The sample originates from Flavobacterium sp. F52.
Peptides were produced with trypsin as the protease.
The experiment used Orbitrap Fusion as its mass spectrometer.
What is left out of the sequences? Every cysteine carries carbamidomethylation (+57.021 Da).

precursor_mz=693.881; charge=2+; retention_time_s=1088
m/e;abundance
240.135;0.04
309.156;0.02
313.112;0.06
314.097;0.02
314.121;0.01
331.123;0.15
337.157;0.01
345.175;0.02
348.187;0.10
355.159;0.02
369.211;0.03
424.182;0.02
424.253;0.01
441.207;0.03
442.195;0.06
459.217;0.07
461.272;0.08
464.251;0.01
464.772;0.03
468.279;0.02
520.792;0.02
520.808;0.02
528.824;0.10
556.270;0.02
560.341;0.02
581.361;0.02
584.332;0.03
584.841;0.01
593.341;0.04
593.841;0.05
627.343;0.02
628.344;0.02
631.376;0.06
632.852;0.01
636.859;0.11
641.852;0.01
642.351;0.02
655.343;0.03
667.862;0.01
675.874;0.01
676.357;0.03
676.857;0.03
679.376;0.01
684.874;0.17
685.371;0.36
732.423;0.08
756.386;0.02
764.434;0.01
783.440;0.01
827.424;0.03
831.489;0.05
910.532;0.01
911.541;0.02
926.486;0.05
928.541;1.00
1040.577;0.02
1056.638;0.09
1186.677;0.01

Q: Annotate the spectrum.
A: 313.11 b(3)-18, 314.10 b(3)-17, 331.12 b(3), 345.18 SEK internal, 348.19 y(4), 369.21 PVTA internal, 441.21 b(4)-18, 442.20 b(4)-17, 459.22 b(4), 461.27 y(5), 464.77 y(10)^2, 468.28 PVTAV internal, 528.82 y(11)^2, 556.27 b(5), 560.34 y(6), 581.36 PVTAVL internal, 584.33 y(12)-18^2, 593.34 y(12)^2, 593.84 y(12)^2 iso1, 627.34 a(6), 628.34 y(13)-17^2, 631.38 y(7), 636.86 y(13)^2, 655.34 b(6), 684.87 p-18^2, 685.37 p-17^2, 732.42 y(8), 756.39 b(7), 827.42 b(8), 831.49 y(9), 910.53 y(10)-18, 926.49 b(9), 928.54 y(10), 1056.64 y(11)

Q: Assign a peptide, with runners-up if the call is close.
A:
1. NSEKPVTAVLGGSK | very high